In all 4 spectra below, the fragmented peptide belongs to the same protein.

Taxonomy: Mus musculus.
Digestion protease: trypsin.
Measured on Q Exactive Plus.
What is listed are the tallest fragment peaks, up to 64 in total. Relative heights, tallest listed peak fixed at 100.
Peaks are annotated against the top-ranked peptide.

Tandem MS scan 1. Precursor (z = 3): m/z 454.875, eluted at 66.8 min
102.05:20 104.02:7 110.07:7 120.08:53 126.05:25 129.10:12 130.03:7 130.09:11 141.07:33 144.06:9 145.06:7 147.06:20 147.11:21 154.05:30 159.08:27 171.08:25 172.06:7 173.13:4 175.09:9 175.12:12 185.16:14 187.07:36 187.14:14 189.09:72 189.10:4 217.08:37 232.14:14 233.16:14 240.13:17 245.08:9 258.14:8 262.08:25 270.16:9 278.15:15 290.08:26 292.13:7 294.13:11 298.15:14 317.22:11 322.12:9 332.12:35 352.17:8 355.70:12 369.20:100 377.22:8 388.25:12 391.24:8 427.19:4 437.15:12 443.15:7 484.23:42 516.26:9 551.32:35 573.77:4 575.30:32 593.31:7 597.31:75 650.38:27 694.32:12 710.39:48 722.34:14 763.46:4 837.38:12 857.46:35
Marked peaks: 369.20 -> y3+ | 597.31 -> y5+ | 189.09 -> a2+ | 120.08 -> imm(F) | 710.39 -> y6+ | 484.23 -> y4+ | 217.08 -> b2+ | 857.46 -> y7+ | 290.08 -> DC(pam) internal | 262.08 -> DC(pam)-CO internal | 102.05 -> imm(E) | 232.14 -> y2+ | 437.15 -> DC(pam)F internal | 355.70 -> y6++ | 175.12 -> y1+ | 294.13 -> C(pam)F-CO internal | 516.26 -> y8++ | 245.08 -> ED internal | 322.12 -> C(pam)F internal | 352.17 -> y3-NH3+ | 110.07 -> imm(H) | 573.77 -> y9++
Peptide call: SEDC(pam)FILDHGR (probable, 90%)

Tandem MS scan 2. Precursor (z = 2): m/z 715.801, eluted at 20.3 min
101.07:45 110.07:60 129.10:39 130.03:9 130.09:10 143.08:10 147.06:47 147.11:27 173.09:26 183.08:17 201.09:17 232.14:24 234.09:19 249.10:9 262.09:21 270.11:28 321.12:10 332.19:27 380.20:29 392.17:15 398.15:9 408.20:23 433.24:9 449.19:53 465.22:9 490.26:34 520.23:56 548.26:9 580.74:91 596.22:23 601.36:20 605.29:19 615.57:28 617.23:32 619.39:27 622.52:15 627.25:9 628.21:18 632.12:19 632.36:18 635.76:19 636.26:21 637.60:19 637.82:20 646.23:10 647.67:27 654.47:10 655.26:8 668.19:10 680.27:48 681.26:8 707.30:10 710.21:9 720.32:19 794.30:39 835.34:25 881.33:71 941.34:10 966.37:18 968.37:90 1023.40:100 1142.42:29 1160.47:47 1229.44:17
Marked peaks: 1023.40 -> y10+ | 580.74 -> y11++ | 110.07 -> imm(H) | 1160.47 -> y11+ | 101.07 -> imm(Q) | 129.10 -> y1-H2O+ | 490.26 -> y5+ | 380.20 -> a4+ | 147.11 -> y1+ | 332.19 -> y3+ | 835.34 -> y8+ | 408.20 -> b4+ | 636.26 -> y12-NH3++ | 635.76 -> y12-H2O++ | 720.32 -> y7+ | 605.29 -> y6+ | 707.30 -> parent-NH3++ | 941.34 -> b9+ | 143.08 -> b2+ | 130.09 -> y1-NH3+ | 433.24 -> y4+ | 465.22 -> b5+
Peptide call: AAQHGMDDDGTGQK (secure, 99%)

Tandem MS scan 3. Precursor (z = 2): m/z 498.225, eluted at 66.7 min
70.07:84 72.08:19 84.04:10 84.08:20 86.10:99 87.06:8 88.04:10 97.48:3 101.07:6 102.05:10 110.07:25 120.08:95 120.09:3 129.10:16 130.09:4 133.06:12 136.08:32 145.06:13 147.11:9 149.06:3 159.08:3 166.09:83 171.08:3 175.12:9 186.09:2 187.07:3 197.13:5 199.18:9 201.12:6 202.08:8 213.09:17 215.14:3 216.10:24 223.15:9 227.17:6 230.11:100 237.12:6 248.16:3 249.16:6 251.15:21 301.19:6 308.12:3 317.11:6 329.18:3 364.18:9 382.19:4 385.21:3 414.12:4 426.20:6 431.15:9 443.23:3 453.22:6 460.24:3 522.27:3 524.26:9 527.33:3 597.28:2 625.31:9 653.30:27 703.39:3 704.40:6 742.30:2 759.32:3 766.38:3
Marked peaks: 86.10 -> imm(L/I) | 120.08 -> imm(F) | 166.09 -> y1+ | 216.10 -> b3+ | 145.06 -> b2+ | 88.04 -> imm(D) | 431.15 -> NSND internal | 87.06 -> imm(N) | 317.11 -> SND internal | 301.19 -> a4+ | 426.20 -> b5-NH3+ | 237.12 -> y2+ | 759.32 -> b8+ | 443.23 -> b5+ | 329.18 -> b4+ | 742.30 -> b8-NH3+
Peptide call: SGALNSNDAF (secure, 99%)

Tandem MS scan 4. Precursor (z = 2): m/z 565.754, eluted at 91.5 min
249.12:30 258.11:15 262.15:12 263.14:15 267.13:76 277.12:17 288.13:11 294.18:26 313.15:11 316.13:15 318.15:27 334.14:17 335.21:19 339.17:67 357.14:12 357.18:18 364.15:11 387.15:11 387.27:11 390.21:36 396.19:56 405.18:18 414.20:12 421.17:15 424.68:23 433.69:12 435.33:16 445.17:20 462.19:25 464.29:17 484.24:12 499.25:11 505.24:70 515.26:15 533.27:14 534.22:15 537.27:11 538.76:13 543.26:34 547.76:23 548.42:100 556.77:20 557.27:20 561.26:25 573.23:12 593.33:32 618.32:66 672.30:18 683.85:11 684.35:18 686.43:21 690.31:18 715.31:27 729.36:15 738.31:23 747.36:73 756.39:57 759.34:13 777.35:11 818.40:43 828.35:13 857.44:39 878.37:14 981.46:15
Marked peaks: 267.13 -> y2+ | 339.17 -> b3-H2O+ | 396.19 -> b4-H2O+ | 543.26 -> b5-H2O+ | 249.12 -> y2-H2O+ | 561.26 -> b5+ | 690.31 -> b6+ | 672.30 -> b6-H2O+ | 357.18 -> b3+ | 334.14 -> GFE internal | 421.17 -> GFES internal | 316.13 -> GFE-H2O internal | 533.27 -> a5+ | 759.34 -> b7-H2O+ | 414.20 -> b4+ | 364.15 -> FES internal | 777.35 -> b7+
Peptide call: EVQGFESSTF (secure, 99%)

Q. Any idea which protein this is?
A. Gelsolin (Gsn, P13020).

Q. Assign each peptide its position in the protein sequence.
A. EVQGFESSTF (146-155), SEDCFILDHGR (326-336), AAQHGMDDDGTGQK (432-445), SGALNSNDAF (583-592).

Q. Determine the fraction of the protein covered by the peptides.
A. Coverage: 45 of 780 residues, 6%.